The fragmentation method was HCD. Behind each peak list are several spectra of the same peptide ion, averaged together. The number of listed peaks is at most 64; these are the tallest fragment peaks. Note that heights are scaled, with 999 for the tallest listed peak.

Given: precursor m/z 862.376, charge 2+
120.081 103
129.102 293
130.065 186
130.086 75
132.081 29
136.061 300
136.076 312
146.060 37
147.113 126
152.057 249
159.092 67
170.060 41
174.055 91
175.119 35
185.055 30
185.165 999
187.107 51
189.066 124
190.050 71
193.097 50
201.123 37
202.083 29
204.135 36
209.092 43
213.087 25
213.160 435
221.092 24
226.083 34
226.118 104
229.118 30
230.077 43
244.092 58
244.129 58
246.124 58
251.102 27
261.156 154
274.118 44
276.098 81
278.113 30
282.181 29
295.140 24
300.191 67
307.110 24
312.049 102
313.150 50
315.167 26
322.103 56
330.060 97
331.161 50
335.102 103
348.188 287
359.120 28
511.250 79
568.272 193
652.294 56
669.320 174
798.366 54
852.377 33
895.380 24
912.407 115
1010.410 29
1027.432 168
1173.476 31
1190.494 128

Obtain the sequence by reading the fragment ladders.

The precursor's neutral mass is 1722.737 Da, given m/z 862.376 and charge 2+.

The y ions, taken from the C-terminus, build up from water plus a proton (19.018):
y1 147.113: +128.095 = K
y2 261.156: +114.043 = N
y3 348.188: +87.032 = S
y4 511.250: +163.062 = Y
y5 568.272: +57.022 = G
y6 669.320: +101.048 = T
y7 798.366: +129.046 = E
y8 912.407: +114.041 = N
y9 1027.432: +115.025 = D
y10 1190.494: +163.062 = Y
Final y -> MH+: 533.25 = residues left unassigned

Reading the b ions from the N-terminus, with a proton (1.007) as the start:
b2 213.160: +212.153 = a gap consistent with L/I + V
b3 300.191: +87.031 = S

Given the precursor mass, the b ion at 300.191 and the y ion at 1190.494 break bonds that are 234.07 apart: a gap consistent with C + M, or M(+15.99) + S

Partial sequence: <gap 212.153>S<gap 234.07>YDNETGYSNK.

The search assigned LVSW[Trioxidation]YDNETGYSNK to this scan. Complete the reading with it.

LV weighs 212.152, for the gap of 212.153.
W[Trioxidation] weighs 234.064, for the gap of 234.07.
Calculated mass 1722.737 Da; observed 1722.737 Da.

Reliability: 0.99
Ion assignments: a2 = 185.17, b2 = 213.16, Imm-Y = 136.08, y1-H2O = 129.10, y3 = 348.19, y5 = 568.27, y6 = 669.32, y9 = 1027.43, y2 = 261.16, y10 = 1190.49, y1 = 147.11, y8 = 912.41, y4 = 511.25, y1-NH3 = 130.09, Imm-W = 159.09, b3 = 300.19, y2-NH3 = 244.13, internal NE = 244.09, y6-NH3 = 652.29, internal SW[Trioxidation] = 322.10, y7 = 798.37, internal VS = 187.11, y3-NH3 = 331.16, internal GY-CO = 193.10, internal DN = 230.08, internal NE-H2O = 226.08, y10-NH3 = 1173.48, y9-NH3 = 1010.41, internal SN = 202.08, b3-H2O = 282.18, internal DNE = 359.12, internal YS = 251.10, internal GY = 221.09, y8-NH3 = 895.38